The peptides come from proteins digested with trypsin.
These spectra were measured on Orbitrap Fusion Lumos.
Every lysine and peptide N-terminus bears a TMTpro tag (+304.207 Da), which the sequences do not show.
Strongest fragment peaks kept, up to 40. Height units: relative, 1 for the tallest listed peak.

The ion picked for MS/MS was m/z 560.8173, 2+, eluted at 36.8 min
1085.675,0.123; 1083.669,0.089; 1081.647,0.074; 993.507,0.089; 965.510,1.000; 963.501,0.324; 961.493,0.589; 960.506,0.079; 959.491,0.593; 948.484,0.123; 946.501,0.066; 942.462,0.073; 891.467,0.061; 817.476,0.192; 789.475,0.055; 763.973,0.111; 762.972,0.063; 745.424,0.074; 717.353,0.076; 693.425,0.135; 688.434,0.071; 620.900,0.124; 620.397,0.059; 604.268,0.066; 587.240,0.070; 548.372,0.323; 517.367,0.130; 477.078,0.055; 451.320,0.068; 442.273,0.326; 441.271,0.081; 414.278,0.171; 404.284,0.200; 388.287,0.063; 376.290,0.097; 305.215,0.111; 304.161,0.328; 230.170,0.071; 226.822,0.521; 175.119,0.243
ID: VINGEER (confidence 99%)
Mods: only the fixed ones
Precursor mass error: -0.7 ppm
Precursor neutral mass: 1119.620 Da
Order not fixed by the main ion series: N3-G4
Annotation:
175.119 → y1
304.161 → y2
604.268 → y5
717.353 → y6
404.284 → b1
517.367 → b2
688.434 → b4
817.476 → b5
587.240 → y5-NH3
376.290 → a1
789.475 → a5
305.215 → cleaved tag